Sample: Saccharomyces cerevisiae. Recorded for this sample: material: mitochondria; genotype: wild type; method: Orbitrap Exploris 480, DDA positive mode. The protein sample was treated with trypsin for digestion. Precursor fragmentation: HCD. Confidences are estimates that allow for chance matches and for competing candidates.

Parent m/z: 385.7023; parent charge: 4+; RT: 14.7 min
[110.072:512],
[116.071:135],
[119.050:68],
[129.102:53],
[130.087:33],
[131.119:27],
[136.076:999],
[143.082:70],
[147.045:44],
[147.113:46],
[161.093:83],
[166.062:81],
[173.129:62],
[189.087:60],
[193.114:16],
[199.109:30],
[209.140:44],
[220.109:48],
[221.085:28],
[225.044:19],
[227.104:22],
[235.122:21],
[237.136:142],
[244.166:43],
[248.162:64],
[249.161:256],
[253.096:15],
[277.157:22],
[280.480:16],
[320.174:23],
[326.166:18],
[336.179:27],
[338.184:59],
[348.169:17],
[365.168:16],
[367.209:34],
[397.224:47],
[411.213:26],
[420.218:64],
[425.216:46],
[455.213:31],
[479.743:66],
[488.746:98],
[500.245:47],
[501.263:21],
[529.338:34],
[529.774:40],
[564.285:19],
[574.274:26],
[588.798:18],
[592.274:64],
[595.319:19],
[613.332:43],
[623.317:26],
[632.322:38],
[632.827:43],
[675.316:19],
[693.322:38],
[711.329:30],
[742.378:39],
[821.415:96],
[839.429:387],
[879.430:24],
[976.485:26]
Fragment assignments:
110.072 Imm-H
116.071 y2-NH3++
129.102 y1-H2O+
130.087 y1-NH3+
136.076 Imm-Y
147.113 y1+
161.093 ST-CO internal
189.087 ST internal
193.114 y3++
199.109 PE-CO internal
209.140 VH-CO internal
227.104 PE internal
237.136 VH internal
248.162 y2+
249.161 a2+
253.096 DH internal
277.157 b2+
280.480 y7+++
320.174 TVH-H2O internal
326.166 y8+++
338.184 TVH internal
367.209 y3-H2O+
411.213 y7-H2O++
420.218 y7++
425.216 STVH internal
455.213 PEID internal
479.743 y8-H2O++
488.746 y8++
500.245 y4+
529.774 y9-NH3++
588.798 y10++
592.274 PEIDH internal
595.319 y5-H2O+
613.332 y5+
623.317 y11-H2O++
632.322 y11++
632.827 y11++ iso1
693.322 PEIDHT internal
742.378 y6+
821.415 y7-H2O+
839.429 y7+
976.485 y8+
ID: YISTVHPEIDHTK, 0.99
Molecular formula: C69H106N18O22; Precursor error: +4.7 ppm; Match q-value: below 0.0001; From protein: Threonine dehydratase, mitochondrial (ILV1, P00927); Location: 349-361; Precursor neutral mass: 1538.780 Da; Residues whose order the peaks leave open: Y1-I2, T4-V5